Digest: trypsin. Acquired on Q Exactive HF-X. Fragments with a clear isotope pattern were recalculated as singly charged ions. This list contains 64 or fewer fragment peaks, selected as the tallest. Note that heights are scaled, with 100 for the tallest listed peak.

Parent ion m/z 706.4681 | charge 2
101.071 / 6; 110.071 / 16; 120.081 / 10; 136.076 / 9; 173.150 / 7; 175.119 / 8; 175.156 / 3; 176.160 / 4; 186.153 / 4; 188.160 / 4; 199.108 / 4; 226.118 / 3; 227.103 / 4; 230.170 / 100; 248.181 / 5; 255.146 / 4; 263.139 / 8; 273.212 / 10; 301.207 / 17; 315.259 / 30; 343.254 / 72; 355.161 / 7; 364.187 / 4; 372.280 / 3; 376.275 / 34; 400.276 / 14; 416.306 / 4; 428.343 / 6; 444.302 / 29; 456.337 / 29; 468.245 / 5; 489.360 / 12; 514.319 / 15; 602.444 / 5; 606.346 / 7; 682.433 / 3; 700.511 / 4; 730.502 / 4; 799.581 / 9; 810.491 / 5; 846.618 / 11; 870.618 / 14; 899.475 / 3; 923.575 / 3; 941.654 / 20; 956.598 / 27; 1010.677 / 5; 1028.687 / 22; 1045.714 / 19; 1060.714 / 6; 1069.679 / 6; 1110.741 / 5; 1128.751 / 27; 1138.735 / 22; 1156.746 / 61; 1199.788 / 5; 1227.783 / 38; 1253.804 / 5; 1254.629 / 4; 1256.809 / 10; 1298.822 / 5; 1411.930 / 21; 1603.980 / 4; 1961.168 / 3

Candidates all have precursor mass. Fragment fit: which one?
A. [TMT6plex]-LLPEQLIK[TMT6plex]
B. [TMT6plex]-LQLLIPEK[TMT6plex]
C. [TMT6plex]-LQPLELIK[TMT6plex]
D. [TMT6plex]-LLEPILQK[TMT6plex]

Answer: A
Matched fragment ions of the b and y series: 11 for A, 3 for B, 7 for C and 7 for D.

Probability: 85%
Runners-up: [TMT6plex]-LLPEQIIK[TMT6plex] 10%
Fragment matches under the best match: 101.071 (immonium Q), 230.170 (intact tag), 315.259 (a1), 343.254 (b1), 355.161 (int. PEQ), 376.275 (y1), 428.343 (a2), 456.337 (b2), 468.245 (int. LPEQ), 489.360 (y2), 602.444 (y3), 682.433 (b4), 730.502 (y4), 810.491 (b5), 923.575 (b6), 956.598 (y6), 1069.679 (y7), 1411.930 (p)